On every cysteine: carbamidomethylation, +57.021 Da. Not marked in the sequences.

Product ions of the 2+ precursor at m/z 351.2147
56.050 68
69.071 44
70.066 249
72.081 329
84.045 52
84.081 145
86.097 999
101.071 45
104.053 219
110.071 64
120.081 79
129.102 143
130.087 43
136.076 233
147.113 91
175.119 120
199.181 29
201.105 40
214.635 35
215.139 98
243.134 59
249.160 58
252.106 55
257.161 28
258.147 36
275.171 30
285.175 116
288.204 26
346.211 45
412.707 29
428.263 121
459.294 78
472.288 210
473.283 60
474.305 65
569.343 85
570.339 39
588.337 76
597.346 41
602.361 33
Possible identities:
- LEIAAGK: probable
Mods: none
Error: +4.1 ppm
Explained intensity: 44%
Source protein: Myomesin-3 (MYOM3, Q5VTT5)
Organism: Homo sapiens
Termini: one end was not made by the enzyme
Residues whose order the peaks leave open: A5-G6
Peak identities: 86.097 Imm-L/I; 84.081 Imm-K-NH3; 129.102 y_1-H2O; 215.139 a_2; 147.113 y_1; 459.294 y_5; 588.337 y_6; 243.134 b_2; 84.045 Imm-E-H2O; 346.211 y_4; 130.087 y_1-NH3; 258.147 y_3-NH3; 275.171 y_3; 257.161 y_3-H2O

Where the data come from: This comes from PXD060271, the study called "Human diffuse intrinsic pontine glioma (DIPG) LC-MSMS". The sample was prepared from Homo sapiens. Proteolysis was carried out with trypsin. Mass spectrometer: Q Exactive HF. Fragmentation method: HCD.